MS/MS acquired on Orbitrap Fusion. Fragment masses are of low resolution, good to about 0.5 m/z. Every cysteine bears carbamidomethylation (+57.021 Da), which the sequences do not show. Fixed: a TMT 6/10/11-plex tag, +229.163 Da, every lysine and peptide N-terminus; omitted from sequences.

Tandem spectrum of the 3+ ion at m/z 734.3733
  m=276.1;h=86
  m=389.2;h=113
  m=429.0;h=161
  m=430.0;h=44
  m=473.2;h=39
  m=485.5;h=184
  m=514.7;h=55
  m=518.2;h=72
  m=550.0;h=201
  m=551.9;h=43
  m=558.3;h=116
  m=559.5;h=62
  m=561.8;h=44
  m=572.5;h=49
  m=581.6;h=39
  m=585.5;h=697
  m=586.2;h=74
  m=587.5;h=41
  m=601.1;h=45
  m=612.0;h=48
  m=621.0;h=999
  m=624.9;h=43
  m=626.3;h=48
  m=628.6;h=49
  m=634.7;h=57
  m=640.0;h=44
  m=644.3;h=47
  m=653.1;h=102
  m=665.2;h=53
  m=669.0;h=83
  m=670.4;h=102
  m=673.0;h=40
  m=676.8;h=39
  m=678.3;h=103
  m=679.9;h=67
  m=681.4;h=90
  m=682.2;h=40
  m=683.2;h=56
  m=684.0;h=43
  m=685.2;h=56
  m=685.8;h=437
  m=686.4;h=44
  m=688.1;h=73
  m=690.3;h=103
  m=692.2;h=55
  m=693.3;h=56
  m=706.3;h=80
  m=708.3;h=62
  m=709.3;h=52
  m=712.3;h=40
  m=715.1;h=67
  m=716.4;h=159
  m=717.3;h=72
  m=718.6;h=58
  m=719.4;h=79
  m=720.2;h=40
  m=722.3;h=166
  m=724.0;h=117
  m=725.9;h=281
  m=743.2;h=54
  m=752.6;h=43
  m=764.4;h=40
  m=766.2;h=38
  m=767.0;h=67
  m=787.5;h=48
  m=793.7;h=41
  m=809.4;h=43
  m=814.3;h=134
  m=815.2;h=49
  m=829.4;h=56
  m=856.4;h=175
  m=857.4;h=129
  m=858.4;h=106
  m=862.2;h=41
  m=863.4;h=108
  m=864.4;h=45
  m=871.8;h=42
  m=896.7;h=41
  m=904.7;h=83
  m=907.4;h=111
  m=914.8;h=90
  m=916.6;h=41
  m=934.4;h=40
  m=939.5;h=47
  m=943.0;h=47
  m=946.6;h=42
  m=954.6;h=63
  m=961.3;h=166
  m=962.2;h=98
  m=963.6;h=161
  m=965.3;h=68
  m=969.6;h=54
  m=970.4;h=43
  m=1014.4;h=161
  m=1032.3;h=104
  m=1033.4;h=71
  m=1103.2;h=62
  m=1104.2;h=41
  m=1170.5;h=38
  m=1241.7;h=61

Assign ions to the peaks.
276.1 (y2); 389.2 (y3); 518.2 (y4); 814.3 (y6); 961.3 (y7); 1032.3 (y8); 558.3 (b3); 686.4 (b4); 856.4 (b6); 969.6 (b7); 485.5 (b7²⁺); 550.0 (b8²⁺); 585.5 (b9²⁺); 621.0 (b10²⁺); 907.4 (b14²⁺); 963.6 (b15²⁺); 863.4 (y7-H3PO4); 934.4 (y8-H3PO4); 685.8 (b11-H2O²⁺ or b11-NH3²⁺); 1014.4 (b16²⁺ or y8-H2O); 815.2 (y6 13C); 864.4 (y7-H3PO4 13C); 962.2 (y7 13C); 1033.4 (y8 13C)

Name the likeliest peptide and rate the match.
QSIQGILEAAFS[Phospho]EELTR
P(correct): 0.98
Also possible: none

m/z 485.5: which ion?
The peak at m/z 485.5 belongs to b7²⁺, i.e. the first 7 residues (QSIQGIL), charge 2+.

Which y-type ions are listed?
y2, y3, y4, y6, y7 and y8.